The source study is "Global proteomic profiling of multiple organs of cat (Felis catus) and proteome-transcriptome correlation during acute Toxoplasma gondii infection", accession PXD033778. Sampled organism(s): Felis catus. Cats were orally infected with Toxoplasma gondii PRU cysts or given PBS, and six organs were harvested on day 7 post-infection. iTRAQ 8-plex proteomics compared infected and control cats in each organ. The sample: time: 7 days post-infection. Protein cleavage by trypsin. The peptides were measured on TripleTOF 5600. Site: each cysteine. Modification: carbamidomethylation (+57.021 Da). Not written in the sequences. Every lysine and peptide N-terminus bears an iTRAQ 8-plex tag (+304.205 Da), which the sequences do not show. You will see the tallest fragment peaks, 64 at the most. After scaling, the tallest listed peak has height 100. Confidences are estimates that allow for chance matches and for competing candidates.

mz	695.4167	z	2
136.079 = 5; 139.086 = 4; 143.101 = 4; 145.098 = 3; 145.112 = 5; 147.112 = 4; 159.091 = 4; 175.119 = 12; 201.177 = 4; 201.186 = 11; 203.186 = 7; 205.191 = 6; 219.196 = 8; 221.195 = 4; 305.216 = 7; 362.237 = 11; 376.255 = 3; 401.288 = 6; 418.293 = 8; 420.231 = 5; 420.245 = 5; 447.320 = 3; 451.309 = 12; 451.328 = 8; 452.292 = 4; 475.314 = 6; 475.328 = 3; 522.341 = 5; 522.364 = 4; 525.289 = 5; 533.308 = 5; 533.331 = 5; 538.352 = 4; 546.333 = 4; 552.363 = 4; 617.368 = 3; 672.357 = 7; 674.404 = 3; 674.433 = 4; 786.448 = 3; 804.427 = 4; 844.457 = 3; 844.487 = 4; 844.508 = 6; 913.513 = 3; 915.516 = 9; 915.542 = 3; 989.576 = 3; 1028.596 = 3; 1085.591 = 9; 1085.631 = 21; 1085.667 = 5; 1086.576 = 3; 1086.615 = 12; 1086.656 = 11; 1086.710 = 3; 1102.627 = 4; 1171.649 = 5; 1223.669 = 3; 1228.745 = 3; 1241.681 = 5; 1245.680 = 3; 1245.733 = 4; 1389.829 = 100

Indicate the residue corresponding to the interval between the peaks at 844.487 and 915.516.
Spacing 71.029 -> alanine (A), residue mass 71.037.

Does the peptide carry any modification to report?
No, none to report.

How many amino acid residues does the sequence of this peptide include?
Its length is 11 residues.

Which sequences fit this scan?
  GLAGAVSELLR 0.99

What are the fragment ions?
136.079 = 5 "unknown"; 139.086 = 4 "unknown"; 143.101 = 4 "unknown"; 145.098 = 3 "unknown"; 145.112 = 5 "unknown"; 147.112 = 4 "unknown"; 159.091 = 4 "unknown"; 175.119 = 12 "y1"; 201.177 = 4 "unknown"; 201.186 = 11 "unknown"; 203.186 = 7 "unknown"; 205.191 = 6 "unknown"; 219.196 = 8 "unknown"; 221.195 = 4 "unknown"; 305.216 = 7 "unknown"; 362.237 = 11 "b1"; 376.255 = 3 "unknown"; 401.288 = 6 "y3"; 418.293 = 8 "unknown"; 420.231 = 5 "unknown"; 420.245 = 5 "unknown"; 447.320 = 3 "a2"; 451.309 = 12 "unknown"; 451.328 = 8 "unknown"; 452.292 = 4 "unknown"; 475.314 = 6 "b2"; 475.328 = 3 "unknown"; 522.341 = 5 "unknown"; 522.364 = 4 "unknown"; 525.289 = 5 "unknown"; 533.308 = 5 "unknown"; 533.331 = 5 "unknown"; 538.352 = 4 "unknown"; 546.333 = 4 "unknown"; 552.363 = 4 "unknown"; 617.368 = 3 "y5"; 672.357 = 7 "unknown"; 674.404 = 3 "b5"; 674.433 = 4 "unknown"; 786.448 = 3 "unknown"; 804.427 = 4 "unknown"; 844.457 = 3 "unknown"; 844.487 = 4 "y8"; 844.508 = 6 "unknown"; 913.513 = 3 "unknown"; 915.516 = 9 "y9"; 915.542 = 3 "unknown"; 989.576 = 3 "b8"; 1028.596 = 3 "y10"; 1085.591 = 9 "unknown"; 1085.631 = 21 "unknown"; 1085.667 = 5 "unknown"; 1086.576 = 3 "unknown"; 1086.615 = 12 "unknown"; 1086.656 = 11 "unknown"; 1086.710 = 3 "unknown"; 1102.627 = 4 "b9"; 1171.649 = 5 "unknown"; 1223.669 = 3 "unknown"; 1228.745 = 3 "unknown"; 1241.681 = 5 "unknown"; 1245.680 = 3 "unknown"; 1245.733 = 4 "unknown"; 1389.829 = 100 "p"

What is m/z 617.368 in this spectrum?
At m/z 617.368 the ion is y5, which denotes the last 5 residues (SELLR), charge 1+.

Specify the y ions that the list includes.
y1, y3, y5, y8, y9 and y10.

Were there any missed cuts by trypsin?
Count: 0.

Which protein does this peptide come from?
Talin 1 (TLN1, A0ABI7X3Y4), residues 614 to 624.